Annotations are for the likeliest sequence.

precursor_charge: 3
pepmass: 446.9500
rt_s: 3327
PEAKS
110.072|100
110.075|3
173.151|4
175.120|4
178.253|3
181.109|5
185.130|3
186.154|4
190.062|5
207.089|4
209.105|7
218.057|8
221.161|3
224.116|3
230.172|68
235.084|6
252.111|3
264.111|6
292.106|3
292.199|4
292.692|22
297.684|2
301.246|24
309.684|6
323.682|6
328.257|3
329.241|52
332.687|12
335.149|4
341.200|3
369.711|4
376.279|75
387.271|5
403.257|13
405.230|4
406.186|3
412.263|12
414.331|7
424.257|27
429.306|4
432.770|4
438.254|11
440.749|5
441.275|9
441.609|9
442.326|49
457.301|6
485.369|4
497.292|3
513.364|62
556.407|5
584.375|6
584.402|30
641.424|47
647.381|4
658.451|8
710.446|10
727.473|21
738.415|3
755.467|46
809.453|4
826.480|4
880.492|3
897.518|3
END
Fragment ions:
y1 376.28
y3 584.38
y3²⁺ 292.69
y6 826.48
y7 897.52
b1 329.24
b2 442.33
b3 513.36
b4 584.40
b5 641.42
b6 755.47
y2-H2O 429.31
y4-NH3²⁺ 341.20
y5-NH3 738.42
y5-NH3²⁺ 369.71
y6-NH3 809.45
y6-NH3²⁺ 405.23
y7-NH3 880.49
y7-NH3²⁺ 440.75
y8-NH3²⁺ 497.29
b7-NH3²⁺ 438.25
a1 301.25
a2 414.33
a3 485.37
a4 556.41
a6 727.47
p-NH3³⁺ 441.28
int HA-CO 181.11
int IA 185.13
int HA 209.11
int NH-CO 224.12
int NH 252.11
imm(H) 110.07
tag ion 230.17
p-NH3³⁺ isotope 441.61
Leading candidate: (tmt)-VIAAGNHAK(tmt)
Estimated confidence: 99%
Mods: a TMT 6/10/11-plex tag on the N-terminus and a TMT 6/10/11-plex tag on K9; Calculated monoisotopic mass: 1337.8185 Da; Precursor error: +7.2 ppm; Explained intensity: 80%; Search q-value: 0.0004; From protein: Type I phosphodiesterase/nucleotide pyrophosphatase (Dhaf_0617, B8FV37); Species: Desulfitobacterium hafniense

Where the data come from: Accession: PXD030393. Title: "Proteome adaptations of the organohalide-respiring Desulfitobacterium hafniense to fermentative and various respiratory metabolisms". Sample: Desulfitobacterium hafniense DCB-2. Conditions of this sample: strain: DCB-2; material: cells; extract: OFF-Gel peptide fraction; fraction: 12. Enzyme: trypsin. MS/MS on Orbitrap Fusion Lumos, fragmentation by HCD.